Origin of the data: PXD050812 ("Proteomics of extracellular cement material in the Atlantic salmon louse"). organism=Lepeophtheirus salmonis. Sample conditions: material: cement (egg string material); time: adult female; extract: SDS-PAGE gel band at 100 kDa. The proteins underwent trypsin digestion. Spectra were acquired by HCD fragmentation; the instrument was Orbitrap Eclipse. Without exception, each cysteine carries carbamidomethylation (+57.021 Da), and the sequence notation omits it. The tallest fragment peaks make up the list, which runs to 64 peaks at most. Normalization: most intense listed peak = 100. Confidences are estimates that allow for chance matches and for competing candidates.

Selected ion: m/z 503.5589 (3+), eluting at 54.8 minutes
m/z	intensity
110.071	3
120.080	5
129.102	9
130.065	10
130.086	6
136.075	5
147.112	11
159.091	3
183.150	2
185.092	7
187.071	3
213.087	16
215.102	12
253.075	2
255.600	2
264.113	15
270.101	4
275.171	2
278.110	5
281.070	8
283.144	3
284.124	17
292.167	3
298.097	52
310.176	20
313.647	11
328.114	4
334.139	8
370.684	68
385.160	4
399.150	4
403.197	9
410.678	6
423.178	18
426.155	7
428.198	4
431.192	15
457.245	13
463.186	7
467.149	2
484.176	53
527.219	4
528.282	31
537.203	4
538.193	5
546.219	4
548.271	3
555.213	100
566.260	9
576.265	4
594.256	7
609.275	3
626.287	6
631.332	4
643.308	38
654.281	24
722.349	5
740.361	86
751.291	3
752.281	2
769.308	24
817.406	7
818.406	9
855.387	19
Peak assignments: 147.112 [y1 +K], 310.176 [y2 +Y], 457.245 [y3 +F], 528.282 [y4 +A], 643.308 [y5 +D], 740.361 [y6 +P], 370.684 [y6 2+], 855.387 [y7 +D], 428.198 [y7 2+], 298.097 [b2 +CH], 484.176 [b3 +W], 555.213 [b4 +A], 278.110 [b4 2+], 654.281 [b5 +V], 769.308 [b6 +D], 385.160 [b6 2+], 129.102 [y1-H2O], 130.086 [y1-NH3], 292.167 [y2-H2O], 626.287 [y5-NH3], 313.647 [y5-NH3 2+], 722.349 [y6-H2O], 537.203 [b4-H2O], 751.291 [b6-H2O], 270.101 [a2], 527.219 [a4], 185.092 [internal DP-CO], 187.071 [internal DA], 213.087 [internal DP], 215.102 [internal VD], 284.124 [internal PDA], 328.114 [internal DPD], 334.139 [internal DAF], 399.150 [internal DPDA], 431.192 [internal PDAF], 594.256 [internal PDAFY], 110.071 [Imm-H], 120.080 [Imm-F], 136.075 [Imm-Y], 159.091 [Imm-W]
Ranking:
1. CHWAVDPDAFYK (prob. 99%)
Modified residues: only the fixed ones
Molecular formula: C70H93N17O19S
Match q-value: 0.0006
Precursor neutral mass: 1507.655 Da
Order not fixed by the main ion series: C1-H2